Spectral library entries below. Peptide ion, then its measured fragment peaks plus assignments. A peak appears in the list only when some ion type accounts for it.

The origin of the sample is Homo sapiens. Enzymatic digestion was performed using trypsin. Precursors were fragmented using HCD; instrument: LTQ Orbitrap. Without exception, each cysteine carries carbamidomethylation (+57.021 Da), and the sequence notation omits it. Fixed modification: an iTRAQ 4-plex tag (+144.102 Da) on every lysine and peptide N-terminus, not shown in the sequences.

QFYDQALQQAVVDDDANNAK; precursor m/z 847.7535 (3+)
291.216 / 100 y1
362.253 / 93 y2
698.327 / 91 b4
476.296 / 80 y3
897.422 / 65 b6
826.386 / 49 b5
661.377 / 45 y5
590.339 / 30 y4
136.076 / 29 Imm-Y
583.301 / 27 b3
420.238 / 24 b2
776.405 / 19 y6
1010.506 / 19 b7
145.108 / 16 cleaved tag
459.270 / 15 y3-NH3
273.169 / 15 b1
555.305 / 15 a3
644.349 / 12 y5-NH3
120.081 / 11 Imm-F
242.150 / 9 int(LQ)
891.423 / 7 y7
573.313 / 7 y4-NH3
244.093 / 6 int(DQ)
231.061 / 6 int(DD)
1006.456 / 6 y8
328.161 / 6 int(QQA)
245.175 / 6 a1
1105.521 / 6 y9
346.088 / 5 int(DDD)
200.103 / 5 int(QA)
257.124 / 5 int(QQ)
681.301 / 5 b4-NH3
759.377 / 5 y6-NH3
299.171 / 4 int(QAV)
798.386 / 4 a5
279.097 / 4 int(YD)
441.250 / 4 int(QALQ)
Est. probability: 99%